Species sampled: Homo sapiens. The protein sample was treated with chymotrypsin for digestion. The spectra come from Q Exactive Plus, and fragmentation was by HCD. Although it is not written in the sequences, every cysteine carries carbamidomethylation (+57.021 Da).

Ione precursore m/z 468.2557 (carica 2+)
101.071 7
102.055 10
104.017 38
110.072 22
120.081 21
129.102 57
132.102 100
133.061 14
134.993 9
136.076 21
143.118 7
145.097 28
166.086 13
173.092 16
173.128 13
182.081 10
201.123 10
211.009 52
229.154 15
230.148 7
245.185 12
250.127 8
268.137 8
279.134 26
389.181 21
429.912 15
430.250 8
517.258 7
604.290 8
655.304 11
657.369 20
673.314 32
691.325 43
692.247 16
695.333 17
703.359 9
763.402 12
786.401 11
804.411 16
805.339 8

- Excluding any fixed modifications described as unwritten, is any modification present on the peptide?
  Modifications to report: none.

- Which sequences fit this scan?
  - TKESASSIL (99%)

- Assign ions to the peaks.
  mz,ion
102.055,imm E
132.102,y1+
230.148,b2+
245.185,y2+
250.127,b5-H2O++
517.258,b5+
604.290,b6+
673.314,b7-H2O+
691.325,b7+
786.401,b8-H2O+
804.411,b8+

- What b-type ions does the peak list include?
  b2, b5, b6, b7 and b8.

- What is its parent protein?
  Zinc finger protein 638 (ZNF638, Q14966), residues 136 to 144.